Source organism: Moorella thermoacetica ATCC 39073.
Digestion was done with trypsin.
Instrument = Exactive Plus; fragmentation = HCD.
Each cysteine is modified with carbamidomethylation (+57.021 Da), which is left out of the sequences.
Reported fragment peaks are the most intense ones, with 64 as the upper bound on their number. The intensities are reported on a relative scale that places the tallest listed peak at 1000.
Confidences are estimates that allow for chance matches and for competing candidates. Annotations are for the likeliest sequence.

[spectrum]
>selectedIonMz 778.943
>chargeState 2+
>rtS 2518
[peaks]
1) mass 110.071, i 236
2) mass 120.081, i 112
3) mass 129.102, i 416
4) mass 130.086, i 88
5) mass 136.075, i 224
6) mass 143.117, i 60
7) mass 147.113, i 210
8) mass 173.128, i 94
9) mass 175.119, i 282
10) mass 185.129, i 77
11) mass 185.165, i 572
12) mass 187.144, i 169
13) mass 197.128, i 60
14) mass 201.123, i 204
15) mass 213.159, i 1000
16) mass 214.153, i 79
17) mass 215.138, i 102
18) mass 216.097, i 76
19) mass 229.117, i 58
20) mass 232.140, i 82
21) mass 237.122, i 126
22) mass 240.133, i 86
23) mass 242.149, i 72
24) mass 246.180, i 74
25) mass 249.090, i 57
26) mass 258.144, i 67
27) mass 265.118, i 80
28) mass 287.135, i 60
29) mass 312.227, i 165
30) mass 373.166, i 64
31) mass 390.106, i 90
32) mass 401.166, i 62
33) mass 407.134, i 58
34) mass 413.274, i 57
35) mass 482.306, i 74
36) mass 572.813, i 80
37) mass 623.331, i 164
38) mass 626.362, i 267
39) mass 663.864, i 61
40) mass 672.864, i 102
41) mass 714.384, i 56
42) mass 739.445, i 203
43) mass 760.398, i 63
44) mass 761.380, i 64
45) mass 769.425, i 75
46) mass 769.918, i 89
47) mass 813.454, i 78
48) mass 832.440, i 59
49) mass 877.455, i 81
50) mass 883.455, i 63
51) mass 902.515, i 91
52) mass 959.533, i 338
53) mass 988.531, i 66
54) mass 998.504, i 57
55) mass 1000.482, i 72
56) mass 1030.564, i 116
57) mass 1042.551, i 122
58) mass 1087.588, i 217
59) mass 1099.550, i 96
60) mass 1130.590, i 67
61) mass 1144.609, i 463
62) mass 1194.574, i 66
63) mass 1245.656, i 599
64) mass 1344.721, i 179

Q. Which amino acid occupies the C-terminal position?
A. The residue is lysine (K).

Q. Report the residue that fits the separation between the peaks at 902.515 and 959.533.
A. The step is 57.018; glycine (G) has residue mass 57.021 and matches it.

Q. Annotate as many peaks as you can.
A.
147.113	y1
246.180	y2
482.306	y4
626.362	y6
739.445	y7
902.515	y8
959.533	y9
1030.564	y10
1087.588	y11
1144.609	y12
572.813	y12^2
1245.656	y13
623.331	y13^2
1344.721	y14
672.864	y14^2
213.159	b2
312.227	b3
413.274	b4
129.102	y1-18
130.086	y1-17
663.864	y14-18^2
185.165	a2
173.128	internal VT-28
201.123	internal VT
216.097	internal TGG
240.133	internal VTG-18
258.144	internal VTG
287.135	internal TGGA
110.071	imm(H)
136.075	imm(Y)

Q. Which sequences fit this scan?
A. VLVTGGAGYIGSHVVK
Estimated probability: 0.99
Runners-up: none found

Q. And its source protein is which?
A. UDP-glucose 4-epimerase (Moth_0673, Q2RKP1), residues 4 to 19 (shared; other genes: 2).

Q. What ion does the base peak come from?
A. The peak at m/z 213.159 is the ion b2, which here means the first 2 residues (VL), charge 1+.

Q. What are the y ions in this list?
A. y1, y2, y4, y6, y7, y8, y9, y10, y11, y12, y13 and y14.

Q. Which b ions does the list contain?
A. b2, b3 and b4.